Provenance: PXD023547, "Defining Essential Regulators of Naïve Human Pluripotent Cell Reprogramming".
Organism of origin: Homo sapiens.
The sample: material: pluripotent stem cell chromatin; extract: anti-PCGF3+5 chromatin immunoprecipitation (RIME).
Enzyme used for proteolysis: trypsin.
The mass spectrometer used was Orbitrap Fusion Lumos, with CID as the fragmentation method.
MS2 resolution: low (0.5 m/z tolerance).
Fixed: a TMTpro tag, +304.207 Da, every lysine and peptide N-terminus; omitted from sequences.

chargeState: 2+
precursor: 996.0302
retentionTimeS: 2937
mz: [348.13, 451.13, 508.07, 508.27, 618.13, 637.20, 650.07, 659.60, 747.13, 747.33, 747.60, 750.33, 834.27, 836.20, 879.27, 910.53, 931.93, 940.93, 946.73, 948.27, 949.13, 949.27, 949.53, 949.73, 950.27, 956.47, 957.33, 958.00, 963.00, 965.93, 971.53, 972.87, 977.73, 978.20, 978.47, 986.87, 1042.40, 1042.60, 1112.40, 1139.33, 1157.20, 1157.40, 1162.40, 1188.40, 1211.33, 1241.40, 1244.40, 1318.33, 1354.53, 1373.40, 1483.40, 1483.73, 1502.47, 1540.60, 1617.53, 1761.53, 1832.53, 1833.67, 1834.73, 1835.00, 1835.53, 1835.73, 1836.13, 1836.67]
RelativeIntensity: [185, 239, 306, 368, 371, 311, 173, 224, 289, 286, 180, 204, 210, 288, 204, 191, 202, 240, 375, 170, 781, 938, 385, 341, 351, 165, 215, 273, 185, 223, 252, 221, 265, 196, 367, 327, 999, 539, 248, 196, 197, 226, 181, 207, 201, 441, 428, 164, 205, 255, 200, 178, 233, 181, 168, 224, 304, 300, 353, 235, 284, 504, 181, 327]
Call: ALEESN(deam)YELEGK (almost certain)
Molecular formula: C75[13C]14H141N15[15N]4O31
Theoretical neutral mass: 1990.0392 Da
Error: +3.3 ppm
Intensity explained: 39%
Taxon: Homo sapiens
Precursor neutral mass: 1990.046 Da
Order taken from the database: A1-L2
Explained peaks: a1+ = 348.13; y1+ = 451.13; y2+ = 508.27; b3+ = 618.13; y3+ = 637.20; b4+ = 747.13; y4+ = 750.33; b5+ = 834.27; y5+ = 879.27; b6+ = 949.27; precursor-H2O++ = 986.87; y6+ = 1042.40; b7+ = 1112.40; y7-H2O+ = 1139.33; y7+ = 1157.40; b8+ = 1241.40; y8+ = 1244.40; b9+ = 1354.53; y9+ = 1373.40; b10+ = 1483.40; y10+ = 1502.47; b11+ = 1540.60